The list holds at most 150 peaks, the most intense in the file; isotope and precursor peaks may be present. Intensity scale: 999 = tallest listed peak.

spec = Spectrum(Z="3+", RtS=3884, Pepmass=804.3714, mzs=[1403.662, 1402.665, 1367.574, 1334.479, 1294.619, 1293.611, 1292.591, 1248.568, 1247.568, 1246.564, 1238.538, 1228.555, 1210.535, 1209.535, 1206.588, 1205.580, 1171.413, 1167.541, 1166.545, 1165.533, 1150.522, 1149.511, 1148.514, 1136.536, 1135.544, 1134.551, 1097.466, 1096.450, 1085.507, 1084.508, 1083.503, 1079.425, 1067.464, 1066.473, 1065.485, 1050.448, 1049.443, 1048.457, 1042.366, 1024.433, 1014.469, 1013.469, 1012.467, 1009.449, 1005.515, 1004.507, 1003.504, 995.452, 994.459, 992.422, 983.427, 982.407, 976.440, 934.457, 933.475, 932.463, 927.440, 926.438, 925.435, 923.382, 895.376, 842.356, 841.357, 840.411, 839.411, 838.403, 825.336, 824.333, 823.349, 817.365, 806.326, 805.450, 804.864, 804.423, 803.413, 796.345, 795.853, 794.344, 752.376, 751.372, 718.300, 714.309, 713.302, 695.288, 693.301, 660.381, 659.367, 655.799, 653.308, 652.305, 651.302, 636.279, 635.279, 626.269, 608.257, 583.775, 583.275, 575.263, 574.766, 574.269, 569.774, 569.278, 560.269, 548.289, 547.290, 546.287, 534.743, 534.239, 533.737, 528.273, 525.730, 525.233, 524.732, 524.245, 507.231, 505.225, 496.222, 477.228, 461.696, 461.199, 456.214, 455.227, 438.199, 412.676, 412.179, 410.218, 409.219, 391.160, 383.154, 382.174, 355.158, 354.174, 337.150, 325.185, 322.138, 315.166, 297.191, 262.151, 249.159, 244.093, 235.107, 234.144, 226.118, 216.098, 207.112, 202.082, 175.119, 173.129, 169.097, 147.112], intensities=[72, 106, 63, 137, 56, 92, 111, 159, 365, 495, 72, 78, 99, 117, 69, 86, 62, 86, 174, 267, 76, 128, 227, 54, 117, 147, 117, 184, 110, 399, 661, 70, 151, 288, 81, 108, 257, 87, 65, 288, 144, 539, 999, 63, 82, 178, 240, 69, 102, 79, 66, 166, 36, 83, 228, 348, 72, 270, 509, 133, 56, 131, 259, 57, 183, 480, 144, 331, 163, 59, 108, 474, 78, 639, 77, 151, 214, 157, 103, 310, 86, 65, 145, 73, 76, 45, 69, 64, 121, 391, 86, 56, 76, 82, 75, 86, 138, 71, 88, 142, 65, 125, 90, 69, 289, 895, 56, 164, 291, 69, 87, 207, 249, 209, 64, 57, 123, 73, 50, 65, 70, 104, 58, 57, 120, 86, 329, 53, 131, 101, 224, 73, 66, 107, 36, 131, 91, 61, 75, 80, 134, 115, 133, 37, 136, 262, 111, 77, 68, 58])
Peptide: QSSWHSQPAGVYASSSVQDFSR, secure
Mods: none
Elemental formula: C104H151N31O36
Calculated monoisotopic mass: 2410.0938 Da
Mass error: -0.6 ppm
Backbone bonds with an ion: 17 of 21
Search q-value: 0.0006
Peak labels: 175.119 is y1+ +R; 262.151 is y2+ +S; 409.219 is y3+ +F; 524.245 is y4+ +D; 652.305 is y5+ +Q; 751.372 is y6+ +V; 838.403 is y7+ +S; 925.435 is y8+ +S; 1012.467 is y9+ +S; 1083.503 is y10+ +A; 1246.564 is y11+ +Y; 1402.665 is y13+ +GV; 216.098 is b2+ +QS; 626.269 is b5+ +SWH; 713.302 is b6+ +S; 841.357 is b7+ +Q; 1009.449 is b9+ +PA; 505.225 is b9++; 1066.473 is b10+ +G; 533.737 is b10++; 1165.533 is b11+ +V; 583.275 is b11++; 635.279 is y5-NH3+; 994.459 is y9-H2O+; 1065.485 is y10-H2O+; 1228.555 is y11-H2O+; 608.257 is b5-H2O+; 695.288 is b6-H2O+; 823.349 is b7-H2O+; 824.333 is b7-NH3+; 412.179 is b7-H2O++; 461.199 is b8-NH3++; 992.422 is b9-NH3+; 496.222 is b9-H2O++; 1048.457 is b10-H2O+; 1049.443 is b10-NH3+; 524.732 is b10-H2O++; 1148.514 is b11-NH3+; 574.269 is b11-H2O++; 655.799 is b12-H2O++; 169.097 is int(PA); 207.112 is int(YA-CO); 226.118 is int(QP); 235.107 is int(YA); 244.093 is int(QD); 315.166 is int(SVQ); 322.138 is int(YAS); 325.185 is int(PAGV); 354.174 is int(QPAG); 391.160 is int(QDF); 410.218 is y3+ 13C; 525.233 is b10-H2O++ 13C; 525.730 is b10-H2O++ 13C2; 534.239 is b10++ 13C; 534.743 is b10++ 13C2; 574.766 is b11-H2O++ 13C; 575.263 is b11-H2O++ 13C2; 583.775 is b11++ 13C; 653.308 is y5+ 13C; 714.309 is b6+ 13C; 752.376 is y6+ 13C; 825.336 is b7-NH3+ 13C; 839.411 is y7+ 13C; 840.411 is y7+ 13C2; 842.356 is b7+ 13C; 926.438 is y8+ 13C; 927.440 is y8+ 13C2; 1013.469 is y9+ 13C; 1014.469 is y9+ 13C2; 1050.448 is b10-NH3+ 13C; 1084.508 is y10+ 13C; 1085.507 is y10+ 13C2; 1149.511 is b11-NH3+ 13C; 1150.522 is b11-NH3+ 13C2; 1166.545 is b11+ 13C; 1167.541 is b11+ 13C2; 1247.568 is y11+ 13C; 1248.568 is y11+ 13C2; 1403.662 is y13+ 13C
Probable co-eluting peptide: ELEDVTESAESMNR, charge 2, m/z 805.35; its peaks: 507.231 is y4+; 636.279 is y5+; 794.344 is y7+; 923.382 is y8+; 1024.433 is y9+; 1238.538 is y11+; 1367.574 is y12+

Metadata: The specimen is from Rattus norvegicus. Digestion protease: trypsin. The peptide ions were fragmented by HCD; the mass spectrometer was Q Exactive.